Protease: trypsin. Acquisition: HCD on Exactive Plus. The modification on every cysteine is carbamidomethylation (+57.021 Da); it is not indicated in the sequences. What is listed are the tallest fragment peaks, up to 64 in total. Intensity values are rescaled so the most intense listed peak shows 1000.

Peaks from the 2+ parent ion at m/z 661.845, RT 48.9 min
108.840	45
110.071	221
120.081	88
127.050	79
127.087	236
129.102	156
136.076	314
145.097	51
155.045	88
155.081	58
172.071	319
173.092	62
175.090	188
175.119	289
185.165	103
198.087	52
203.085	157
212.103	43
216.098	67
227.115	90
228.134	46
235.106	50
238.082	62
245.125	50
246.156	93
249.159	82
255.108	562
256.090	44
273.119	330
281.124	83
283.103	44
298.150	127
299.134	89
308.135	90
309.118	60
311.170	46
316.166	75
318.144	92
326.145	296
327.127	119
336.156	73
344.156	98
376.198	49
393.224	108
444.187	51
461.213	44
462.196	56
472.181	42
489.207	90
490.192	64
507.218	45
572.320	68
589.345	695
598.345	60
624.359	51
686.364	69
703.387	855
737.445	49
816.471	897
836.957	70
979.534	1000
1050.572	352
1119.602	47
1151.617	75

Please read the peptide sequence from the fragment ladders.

Since the precursor at m/z 661.845 has charge 2+, its neutral mass is 1321.675 Da.

Reading the y ions from the C-terminus, with water plus a proton (19.018) as the start:
y1 175.119: +156.101 = R
y2 246.156: +71.037 = A
y3 393.224: +147.068 = F
y5 589.345: +196.121 = a mass that would fit P + V
y6 703.387: +114.042 = N
y7 816.471: +113.084 = L/I
y8 979.534: +163.063 = Y
y9 1050.572: +71.038 = A
y10 1151.617: +101.045 = T
How far from the last y ion to MH+? 171.07 = a mass that would fit G + N

Stepping through the b ions from the N-terminus, beginning from a proton (1.007):
b2 172.071: +171.064 = a mass that would fit G + N
b3 273.119: +101.048 = T
b4 344.156: +71.037 = A
b5 507.218: +163.062 = Y

Together the steps give {171.064}TAYLN{196.121}FAR, with each open stretch written as its mass. Mass does not tell L from I, so L stands for either.

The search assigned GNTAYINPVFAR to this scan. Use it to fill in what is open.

171.064 = GN (calculated 171.064)
196.121 = PV (calculated 196.121)
Calculated mass 1321.678 Da; observed 1321.675 Da.

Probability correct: 99%
Explained peaks:
120.081 → F immonium
136.076 → Y immonium
145.097 → int. TA-CO
155.045 → b2-NH3
155.081 → int. TA-H2O
172.071 → b2
173.092 → int. TA
175.119 → y1
198.087 → int. NT-H2O
212.103 → int. NP
216.098 → int. NT
228.134 → int. IN
235.106 → int. AY
245.125 → a3
246.156 → y2
255.108 → b3-H2O
256.090 → b3-NH3
273.119 → b3
311.170 → int. NPV
318.144 → int. TAY-H2O
326.145 → b4-H2O
327.127 → b4-NH3
336.156 → int. TAY
344.156 → b4
376.198 → y3-NH3
393.224 → y3
489.207 → b5-H2O
490.192 → b5-NH3
507.218 → b5
572.320 → y5-NH3
589.345 → y5
686.364 → y6-NH3
703.387 → y6
816.471 → y7
979.534 → y8
1050.572 → y9
1151.617 → y10